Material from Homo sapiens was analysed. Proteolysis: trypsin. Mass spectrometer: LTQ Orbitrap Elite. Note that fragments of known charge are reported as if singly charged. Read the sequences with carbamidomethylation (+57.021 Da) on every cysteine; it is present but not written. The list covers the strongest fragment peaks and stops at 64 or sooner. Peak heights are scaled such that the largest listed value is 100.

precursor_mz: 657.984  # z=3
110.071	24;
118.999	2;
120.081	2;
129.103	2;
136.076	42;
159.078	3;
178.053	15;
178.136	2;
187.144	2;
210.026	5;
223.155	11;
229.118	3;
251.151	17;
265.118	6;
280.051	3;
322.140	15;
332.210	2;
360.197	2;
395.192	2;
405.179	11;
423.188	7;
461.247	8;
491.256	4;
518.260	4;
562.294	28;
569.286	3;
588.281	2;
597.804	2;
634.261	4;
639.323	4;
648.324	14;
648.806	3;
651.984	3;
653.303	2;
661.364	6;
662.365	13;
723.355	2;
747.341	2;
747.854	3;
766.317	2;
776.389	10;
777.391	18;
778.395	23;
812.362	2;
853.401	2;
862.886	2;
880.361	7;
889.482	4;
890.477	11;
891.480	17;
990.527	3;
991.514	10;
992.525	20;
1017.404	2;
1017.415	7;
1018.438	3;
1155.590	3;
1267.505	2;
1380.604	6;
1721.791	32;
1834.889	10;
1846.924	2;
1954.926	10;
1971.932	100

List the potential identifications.
#1 HLVEILSYHNCDSQTR (confidence 99%)

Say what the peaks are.
491.256 -> y4, 766.317 -> y6, 880.361 -> y7, 1017.415 -> y8, 1267.505 -> y10, 634.261 -> y10^2+, 1380.604 -> y11, 747.341 -> y12^2+, 1721.791 -> y14, 1834.889 -> y15, 251.151 -> b2, 588.281 -> y5-H2O, 332.210 -> b3-H2O, 461.247 -> b4-H2O, 223.155 -> a2, 651.984 -> p-H2O^3+, 1971.932 -> p, 110.071 -> H immonium, 136.076 -> Y immonium

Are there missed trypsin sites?
Zero.

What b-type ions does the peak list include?
b2.

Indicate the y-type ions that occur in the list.
y4, y6, y7, y8, y10, y11, y12, y14 and y15.